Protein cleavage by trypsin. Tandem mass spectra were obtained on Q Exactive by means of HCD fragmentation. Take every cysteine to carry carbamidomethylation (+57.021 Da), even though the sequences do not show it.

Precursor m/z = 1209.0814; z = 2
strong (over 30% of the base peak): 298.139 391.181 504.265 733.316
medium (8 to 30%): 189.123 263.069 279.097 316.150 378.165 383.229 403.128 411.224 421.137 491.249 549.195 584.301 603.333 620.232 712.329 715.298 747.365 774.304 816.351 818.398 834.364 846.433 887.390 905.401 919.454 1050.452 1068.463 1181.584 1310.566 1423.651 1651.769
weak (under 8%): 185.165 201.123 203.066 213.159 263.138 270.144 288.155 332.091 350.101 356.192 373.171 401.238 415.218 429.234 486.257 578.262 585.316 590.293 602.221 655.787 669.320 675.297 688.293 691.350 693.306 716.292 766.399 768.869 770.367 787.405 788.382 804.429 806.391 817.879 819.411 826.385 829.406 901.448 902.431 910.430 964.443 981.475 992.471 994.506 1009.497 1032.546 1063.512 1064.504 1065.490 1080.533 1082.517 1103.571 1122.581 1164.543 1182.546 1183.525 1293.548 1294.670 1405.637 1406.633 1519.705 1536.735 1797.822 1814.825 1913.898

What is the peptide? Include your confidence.
* DM(ox)SAQALTAYNQLLDYVIN(deam)SLG [98%]

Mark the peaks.
mz,ion
185.165,VI-CO internal
189.123,y2
201.123,SL internal
203.066,N(deam)S internal
213.159,VI internal
263.069,b2
263.138,YV internal
279.097,DY internal
298.139,IN(deam)S-H2O internal
316.150,IN(deam)S internal
332.091,b3-H2O
350.101,b3
356.192,NQL internal
373.171,y4-H2O
378.165,DYV internal
391.181,y4
403.128,b4-H2O
415.218,VIN(deam)S internal
421.137,b4
429.234,IN(deam)SL internal
486.257,y5-H2O
491.249,LDYV internal
504.265,y5
549.195,b5
602.221,b6-H2O
603.333,y6
620.232,b6
669.320,b7-CH4SO
716.292,b7-NH3
733.316,b7
766.399,y7
770.367,b8-CH4SO
816.351,b8-H2O
834.364,b8
887.390,b9-H2O
905.401,b9
994.506,y9
1050.452,b10-H2O
1068.463,b10
1293.548,b12-NH3
1310.566,b12
1405.637,b13-H2O
1406.633,b13-NH3
1423.651,b13
1519.705,b14-NH3
1536.735,b14
1651.769,b15
1814.825,b16
1913.898,b17